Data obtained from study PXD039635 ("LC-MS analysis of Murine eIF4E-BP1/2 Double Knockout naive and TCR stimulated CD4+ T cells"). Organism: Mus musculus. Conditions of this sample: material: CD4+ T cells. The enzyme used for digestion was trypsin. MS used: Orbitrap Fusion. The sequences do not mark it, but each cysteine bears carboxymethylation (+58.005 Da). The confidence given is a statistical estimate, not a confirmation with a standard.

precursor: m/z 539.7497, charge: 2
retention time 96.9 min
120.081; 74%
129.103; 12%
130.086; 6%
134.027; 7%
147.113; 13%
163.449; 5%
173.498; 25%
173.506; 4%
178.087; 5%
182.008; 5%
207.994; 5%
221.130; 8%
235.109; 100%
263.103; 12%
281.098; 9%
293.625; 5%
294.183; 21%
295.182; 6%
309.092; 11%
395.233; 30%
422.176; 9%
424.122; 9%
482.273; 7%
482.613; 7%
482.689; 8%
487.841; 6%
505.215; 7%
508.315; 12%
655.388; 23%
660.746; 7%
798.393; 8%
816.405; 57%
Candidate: DFCFFTIK
Probability correct: 99%
Mods: only the fixed ones
Precursor mass error: +0.7 ppm
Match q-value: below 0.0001
Source protein: SURP and G-patch domain-containing protein 2 (Sugp2, Q8CH09)
Protein positions: 369-376
Species: Mus musculus
Identified fragments:
* 235.109 = a2
* 120.081 = imm. F
* 816.405 = y6
* 655.388 = y5
* 147.113 = y1
* 508.315 = y4
* 263.103 = b2
* 129.103 = y1-H2O
* 309.092 = internal-FC
* 281.098 = internal-FC-CO
* 424.122 = b3
* 798.393 = y6-H2O
* 130.086 = y1-NH3